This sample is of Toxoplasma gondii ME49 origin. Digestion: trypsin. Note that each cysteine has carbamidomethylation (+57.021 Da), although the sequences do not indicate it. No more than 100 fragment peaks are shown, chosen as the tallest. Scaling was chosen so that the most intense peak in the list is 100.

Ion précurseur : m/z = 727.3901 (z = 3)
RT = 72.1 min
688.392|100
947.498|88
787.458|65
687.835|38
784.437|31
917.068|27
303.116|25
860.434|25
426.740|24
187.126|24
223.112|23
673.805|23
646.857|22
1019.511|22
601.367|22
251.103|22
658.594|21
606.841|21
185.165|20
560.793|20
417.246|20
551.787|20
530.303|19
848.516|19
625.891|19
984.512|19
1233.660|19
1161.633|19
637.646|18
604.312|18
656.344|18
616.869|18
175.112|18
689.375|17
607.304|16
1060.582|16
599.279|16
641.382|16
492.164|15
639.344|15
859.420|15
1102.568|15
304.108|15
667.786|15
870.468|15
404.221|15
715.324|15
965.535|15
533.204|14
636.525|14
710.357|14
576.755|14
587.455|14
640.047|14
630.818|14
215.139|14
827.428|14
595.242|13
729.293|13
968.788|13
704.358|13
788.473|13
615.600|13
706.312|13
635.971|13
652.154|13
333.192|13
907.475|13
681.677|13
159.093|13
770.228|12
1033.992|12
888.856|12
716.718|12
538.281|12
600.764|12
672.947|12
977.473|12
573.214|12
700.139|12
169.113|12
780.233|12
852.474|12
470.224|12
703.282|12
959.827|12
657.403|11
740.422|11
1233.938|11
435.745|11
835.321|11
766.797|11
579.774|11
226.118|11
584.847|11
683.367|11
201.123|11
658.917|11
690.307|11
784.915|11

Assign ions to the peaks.
417.246: y3, 601.367: y5, 688.392: y6, 787.458: y7, 947.498: y8, 1060.582: y9, 1161.633: y10, 784.437: y14++, 965.535: y17++, 251.103: b2, 560.793: b10++, 1233.660: b11, 1102.568: b10-H2O, 551.787: b10-H2O++, 223.112: a2

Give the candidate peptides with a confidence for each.
YSPQHPPLVTLCVSALLER
Confidence in the match: 99%

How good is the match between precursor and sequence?
Theory gives m/z 727.3893; the error is then +1.2 ppm.

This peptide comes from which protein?
glutamate--tRNA ligase (TGRH88_067150, A0A7J6K1C9), residues 6 to 24.